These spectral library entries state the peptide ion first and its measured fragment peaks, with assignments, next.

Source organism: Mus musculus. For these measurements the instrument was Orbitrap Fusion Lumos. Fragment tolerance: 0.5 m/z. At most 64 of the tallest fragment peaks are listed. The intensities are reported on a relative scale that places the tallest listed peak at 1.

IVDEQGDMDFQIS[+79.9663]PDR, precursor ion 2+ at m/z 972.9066
126.1 = 0.389
129.1 = 0.248
130.1 = 0.293
136.1 = 0.403
138.1 = 0.605
147.0 = 0.211
159.1 = 0.210
167.0 = 0.257
168.0 = 0.251
169.1 = 0.422
173.1 = 0.373
175.1 = 1.000 (y(1))
185.2 = 0.995 (a(2))
186.1 = 0.336
187.1 = 0.298
195.1 = 0.236 (b(2)-H2O)
199.2 = 0.254
204.1 = 0.292
213.1 = 0.527 (b(2))
215.1 = 0.317
217.1 = 0.383
227.2 = 0.252
240.1 = 0.237
241.1 = 0.255
245.1 = 0.388
258.1 = 0.306
268.2 = 0.238
272.1 = 0.228 (y(2)-H2O)
294.3 = 0.236
298.2 = 0.215
313.2 = 0.216
327.1 = 0.207
328.2 = 0.383 (b(3))
339.1 = 0.216
355.1 = 0.212
373.1 = 0.432
381.1 = 0.224
385.3 = 0.240
387.2 = 0.721 (y(3))
413.1 = 0.226
456.2 = 0.490 (y(4)-H3PO4)
457.3 = 0.242
495.3 = 0.224
513.3 = 0.243
530.2 = 0.253
539.2 = 0.209
554.2 = 0.276 (y(4))
569.3 = 0.612 (y(5)-H3PO4)
670.4 = 0.220
680.3 = 0.272
697.3 = 0.208 (y(6)-H3PO4)
844.4 = 0.609 (y(7)-H3PO4)
845.4 = 0.361 (y(7)-H3PO4 13C)
928.4 = 0.216
942.5 = 0.262 (y(7))
954.5 = 0.328
955.5 = 0.292
959.4 = 0.428 (y(8)-H3PO4)
1090.5 = 0.429 (y(9)-H3PO4)
1091.5 = 0.300 (y(9)-H3PO4 13C)
1245.7 = 0.220
1262.5 = 0.557 (y(11)-H3PO4)
1263.6 = 0.387 (y(11)-H3PO4 13C)
1373.8 = 0.225
Confidence: 99%

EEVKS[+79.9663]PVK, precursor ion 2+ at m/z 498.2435
129.2 = 1.000 (y(1)-H2O)
130.1 = 0.600
147.1 = 0.733 (y(1))
167.1 = 0.101
169.1 = 0.119
175.1 = 0.051
180.2 = 0.079
195.1 = 0.119
197.1 = 0.068
198.1 = 0.116
213.1 = 0.127
228.1 = 0.239 (y(2)-H2O)
231.0 = 0.391 (a(2))
238.1 = 0.072
241.1 = 0.198 (b(2)-H2O)
246.2 = 0.099 (y(2))
249.2 = 0.057
259.1 = 0.289 (b(2))
266.1 = 0.205
267.2 = 0.068
297.2 = 0.061
297.9 = 0.061
303.8 = 0.212
312.3 = 0.073
320.1 = 0.102
340.2 = 0.054 (b(3)-H2O)
343.3 = 0.394 (y(3))
344.3 = 0.105
353.3 = 0.128
366.2 = 0.068
367.2 = 0.077
369.3 = 0.094 (y(6)++)
375.7 = 0.057
394.2 = 0.256
395.2 = 0.123
400.2 = 0.052
412.3 = 0.502 (y(4)-H3PO4)
413.3 = 0.129 (y(4)-H3PO4 13C)
424.9 = 0.069
430.3 = 0.055
431.4 = 0.072
440.3 = 0.368
440.9 = 0.201
449.2 = 0.189 (prec-H3PO4++)
449.9 = 0.152
468.2 = 0.064 (b(4)-H2O)
489.5 = 0.168 (prec-H2O++)
493.3 = 0.074 (y(4)-NH3)
510.3 = 0.069 (y(4))
519.3 = 0.083
537.2 = 0.177
540.4 = 0.255 (y(5)-H3PO4)
541.3 = 0.097 (y(5)-H3PO4 13C)
555.3 = 0.081 (b(5)-H3PO4)
634.3 = 0.052
635.2 = 0.067 (b(5)-H2O)
638.4 = 0.088 (y(5))
639.5 = 0.212 (y(6)-H3PO4)
640.4 = 0.084 (y(6)-H3PO4 13C)
705.4 = 0.061
733.3 = 0.098 (b(6)-NH3)
734.4 = 0.057 (b(6)-NH3 13C)
737.4 = 0.083 (y(6))
751.4 = 0.050 (b(7)-H3PO4)
Confidence: 99%